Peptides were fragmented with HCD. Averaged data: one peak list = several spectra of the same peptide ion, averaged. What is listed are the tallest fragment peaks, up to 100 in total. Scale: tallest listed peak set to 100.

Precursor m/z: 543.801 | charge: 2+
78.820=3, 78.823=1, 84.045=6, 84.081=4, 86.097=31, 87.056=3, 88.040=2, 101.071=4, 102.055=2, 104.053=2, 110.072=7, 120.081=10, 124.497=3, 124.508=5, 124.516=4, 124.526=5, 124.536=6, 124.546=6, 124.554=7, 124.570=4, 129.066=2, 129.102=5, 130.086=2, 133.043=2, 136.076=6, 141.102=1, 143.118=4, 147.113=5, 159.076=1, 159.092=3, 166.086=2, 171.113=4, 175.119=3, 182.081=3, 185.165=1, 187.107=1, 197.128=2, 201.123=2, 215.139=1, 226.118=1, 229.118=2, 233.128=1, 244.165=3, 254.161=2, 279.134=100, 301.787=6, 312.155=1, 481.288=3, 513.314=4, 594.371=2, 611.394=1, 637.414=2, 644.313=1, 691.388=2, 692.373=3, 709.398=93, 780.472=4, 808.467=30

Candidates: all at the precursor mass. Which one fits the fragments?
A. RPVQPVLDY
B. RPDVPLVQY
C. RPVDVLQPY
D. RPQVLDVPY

D; RPQVLDVPY.

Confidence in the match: 0.99
Fragment annotation: {"immonium Q-NH3": 84.05, "immonium L/I": 86.10, "immonium D": 88.04, "immonium Q": 101.07, "immonium Y": 136.08, "y1": 182.08, "int(VP)": 197.13, "int(LD-CO)": 201.12, "int(PQ)": 226.12, "int(LD)": 229.12, "b2": 254.16, "y2": 279.13, "int(DVP)": 312.16, "b4": 481.29, "b5": 594.37, "b6-H2O": 691.39, "b6-NH3": 692.37, "b6": 709.40, "a7": 780.47, "b7": 808.47}